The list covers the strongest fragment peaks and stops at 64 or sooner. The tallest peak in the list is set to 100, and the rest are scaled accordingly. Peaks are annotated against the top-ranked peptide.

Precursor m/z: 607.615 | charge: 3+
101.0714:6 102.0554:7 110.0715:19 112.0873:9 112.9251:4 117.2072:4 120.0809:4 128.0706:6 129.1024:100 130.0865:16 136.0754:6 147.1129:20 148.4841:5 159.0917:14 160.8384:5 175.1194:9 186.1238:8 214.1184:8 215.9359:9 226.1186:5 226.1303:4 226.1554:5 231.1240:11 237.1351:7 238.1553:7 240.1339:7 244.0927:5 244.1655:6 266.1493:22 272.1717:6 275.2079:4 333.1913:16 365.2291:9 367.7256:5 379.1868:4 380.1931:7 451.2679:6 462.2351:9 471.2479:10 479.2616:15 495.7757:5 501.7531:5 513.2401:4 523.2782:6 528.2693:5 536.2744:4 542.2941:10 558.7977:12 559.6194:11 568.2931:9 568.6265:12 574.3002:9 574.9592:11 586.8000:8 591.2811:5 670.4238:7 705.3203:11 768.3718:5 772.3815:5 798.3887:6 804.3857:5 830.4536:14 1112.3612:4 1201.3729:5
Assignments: 147.1129 [y1 +K]; 333.1913 [y2 +W]; 462.2351 [y3 +E]; 591.2811 [y4 +E]; 705.3203 [y5 +N]; 804.3857 [y6 +V]; 365.2291 [b3 +KHV]; 129.1024 [y1-H2O]; 130.0865 [y1-NH3]; 574.9592 [p-H3PO4^3]; 101.0714 [imm Q]; 102.0554 [imm E]; 110.0715 [imm H]; 159.0917 [imm W]
Best candidate: KHVKQDS[Phospho]NVNEEWK
Probability correct: 99%
Modified residues: phosphorylation on S7
Chemical formula: C75H118N23O28P
Calculated monoisotopic mass: 1819.8254 Da
Matched intensity: 41%
From protein: Phosphoinositide 3-kinase regulatory subunit 4 (PIK3R4, Q99570)
Measured neutral mass: 1819.823 Da
Order not shown by the fragments: K1-V3, K4-N8

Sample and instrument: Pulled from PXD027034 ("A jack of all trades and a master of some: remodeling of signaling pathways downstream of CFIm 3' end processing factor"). Species: Homo sapiens. Acquisition was done on Q Exactive HF.